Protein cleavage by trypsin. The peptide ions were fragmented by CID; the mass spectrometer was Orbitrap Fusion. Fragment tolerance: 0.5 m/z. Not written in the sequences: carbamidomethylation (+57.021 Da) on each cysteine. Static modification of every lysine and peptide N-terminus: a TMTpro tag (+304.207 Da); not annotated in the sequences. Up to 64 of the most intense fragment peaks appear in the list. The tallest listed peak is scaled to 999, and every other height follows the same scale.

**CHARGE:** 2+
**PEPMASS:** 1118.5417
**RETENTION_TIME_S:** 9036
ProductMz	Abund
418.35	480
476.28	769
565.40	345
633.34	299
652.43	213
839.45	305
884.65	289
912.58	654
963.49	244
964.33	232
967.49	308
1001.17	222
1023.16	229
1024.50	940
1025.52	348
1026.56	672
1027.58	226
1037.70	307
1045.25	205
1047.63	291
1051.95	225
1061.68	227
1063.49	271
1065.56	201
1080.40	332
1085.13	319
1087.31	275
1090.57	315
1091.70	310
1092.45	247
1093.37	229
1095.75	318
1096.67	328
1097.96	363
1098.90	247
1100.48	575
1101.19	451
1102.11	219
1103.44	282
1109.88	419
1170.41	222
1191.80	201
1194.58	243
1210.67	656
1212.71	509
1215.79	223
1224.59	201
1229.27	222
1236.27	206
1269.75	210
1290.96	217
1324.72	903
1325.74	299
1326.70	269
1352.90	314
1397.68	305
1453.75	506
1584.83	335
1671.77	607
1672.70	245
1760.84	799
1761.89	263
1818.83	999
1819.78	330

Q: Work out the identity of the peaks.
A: y4 at 476.28, y7 at 839.45, y9 at 967.49, y10 at 1024.50, y11 at 1210.67, y12 at 1324.72, y13 at 1453.75, y14 at 1584.83, y15 at 1671.77, y16 at 1818.83, b1 at 418.35, b2 at 565.40, b3 at 652.43, b5 at 912.58, b6 at 1026.56, b7 at 1212.71, b8 at 1269.75, b9 at 1326.70, b10 at 1397.68, b13 at 1760.84, b7-H2O at 1194.58, a5 at 884.65, parent-H2O²⁺ at 1109.88, y10 isotope at 1025.52, b6 isotope at 1027.58, y12 isotope at 1325.74, y15 isotope at 1672.70, b13 isotope at 1761.89, y16 isotope at 1819.78

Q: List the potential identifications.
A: LFSMENWGGATFDVAMR, 0.99

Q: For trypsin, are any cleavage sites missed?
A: No.

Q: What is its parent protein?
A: Pyruvate carboxylase, mitochondrial (PC, P11498), residues 601 to 617.

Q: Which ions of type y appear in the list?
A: y4, y7, y9, y10, y11, y12, y13, y14, y15 and y16.